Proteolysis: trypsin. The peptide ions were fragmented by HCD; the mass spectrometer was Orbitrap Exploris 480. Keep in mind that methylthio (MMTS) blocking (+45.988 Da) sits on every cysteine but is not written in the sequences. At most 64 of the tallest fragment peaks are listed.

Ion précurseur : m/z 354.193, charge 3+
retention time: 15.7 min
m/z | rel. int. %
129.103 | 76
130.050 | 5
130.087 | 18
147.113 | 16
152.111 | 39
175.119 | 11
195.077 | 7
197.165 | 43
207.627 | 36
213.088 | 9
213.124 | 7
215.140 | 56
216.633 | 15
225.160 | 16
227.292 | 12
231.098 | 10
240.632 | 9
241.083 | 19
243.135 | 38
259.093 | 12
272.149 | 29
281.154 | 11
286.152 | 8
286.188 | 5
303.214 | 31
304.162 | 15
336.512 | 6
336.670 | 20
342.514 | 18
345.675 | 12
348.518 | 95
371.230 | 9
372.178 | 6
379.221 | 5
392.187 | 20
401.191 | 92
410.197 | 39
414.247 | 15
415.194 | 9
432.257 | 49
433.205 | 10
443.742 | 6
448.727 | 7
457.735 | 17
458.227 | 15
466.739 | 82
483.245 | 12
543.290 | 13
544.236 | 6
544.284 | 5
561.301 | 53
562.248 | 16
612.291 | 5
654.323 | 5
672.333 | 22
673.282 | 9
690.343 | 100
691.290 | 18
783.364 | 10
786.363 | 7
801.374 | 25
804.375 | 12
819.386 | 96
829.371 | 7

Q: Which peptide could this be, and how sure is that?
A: KIEEEERK
Confidence: almost certain

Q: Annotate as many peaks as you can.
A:
147.11  y1
303.21  y2
152.11  y2^2+
432.26  y3
216.63  y3^2+
561.30  y4
281.15  y4^2+
690.34  y5
345.68  y5^2+
819.39  y6
410.20  y6^2+
466.74  y7^2+
371.23  b3
457.74  b7^2+
129.10  y1-H2O
130.09  y1-NH3
286.19  y2-NH3
414.25  y3-H2O
207.63  y3-H2O^2+
543.29  y4-H2O
272.15  y4-H2O^2+
672.33  y5-H2O
336.67  y5-H2O^2+
801.37  y6-H2O
401.19  y6-H2O^2+
458.23  y7-NH3^2+
225.16  b2-NH3
483.25  b4-NH3
612.29  b5-NH3
448.73  b7-H2O^2+
348.52  precursor-NH3^3+
215.14  int(IE-CO)
231.10  int(EE-CO)
241.08  int(EE-H2O)
243.14  int(IE)
259.09  int(EE)
286.15  int(ER)
372.18  int(IEE)
415.19  int(EER)
544.24  int(EEER)

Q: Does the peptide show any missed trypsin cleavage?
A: 2: after K1 and R7.